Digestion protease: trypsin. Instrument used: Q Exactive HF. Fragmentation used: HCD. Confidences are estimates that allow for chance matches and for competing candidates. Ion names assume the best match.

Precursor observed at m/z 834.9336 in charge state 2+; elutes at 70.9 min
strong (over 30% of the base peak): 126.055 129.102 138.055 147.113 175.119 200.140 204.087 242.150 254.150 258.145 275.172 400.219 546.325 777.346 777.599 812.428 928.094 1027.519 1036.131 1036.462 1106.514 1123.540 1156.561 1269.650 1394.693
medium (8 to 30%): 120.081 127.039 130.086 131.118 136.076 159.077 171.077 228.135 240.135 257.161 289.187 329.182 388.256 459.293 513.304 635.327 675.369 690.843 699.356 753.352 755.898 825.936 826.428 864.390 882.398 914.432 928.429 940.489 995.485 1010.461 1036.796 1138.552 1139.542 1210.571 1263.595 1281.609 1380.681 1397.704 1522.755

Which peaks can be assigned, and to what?
y(1)-H2O (129.102), y(1)-NH3 (130.086), y(1) (147.113), b(2) (159.077), LQ internal (242.150), b(3)-H2O (254.150), y(2)-H2O (257.161), y(2)-NH3 (258.145), y(2) (275.172), SLQ internal (329.182), y(3) (388.256), b(4) (400.219), y(4) (459.293), b(5) (513.304), y(5) (546.325), y(11)²⁺ (635.327), y(6) (675.369), y(12)-NH3²⁺ (690.843), y(12)²⁺ (699.356), y(13)²⁺ (755.898), y(7) (812.428), y(8) (940.489), y(9) (1027.519), b(10)-NH3 (1106.514), b(10) (1123.540), y(10)-H2O (1138.552), y(10)-NH3 (1139.542), y(10) (1156.561), b(11) (1210.571), b(12)-H2O (1263.595), y(11) (1269.650), b(12) (1281.609), y(12)-NH3 (1380.681), b(13) (1394.693), y(12) (1397.704), b(14) (1522.755)

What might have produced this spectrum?
  ASLQLESQHESALQK (confidence 0.99)

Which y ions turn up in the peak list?
y1, y2, y3, y4, y5, y6, y7, y8, y9, y10, y11, y12 and y13.

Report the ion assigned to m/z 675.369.
m/z 675.369 is labelled y(6), which refers to the last 6 residues (ESALQK), charge 1+.

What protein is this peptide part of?
KETTIN (Bmkettin, Q8T103), residues 1807 to 1821.

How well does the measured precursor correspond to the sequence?
Against the calculated m/z of 834.9312, the error is +2.9 ppm.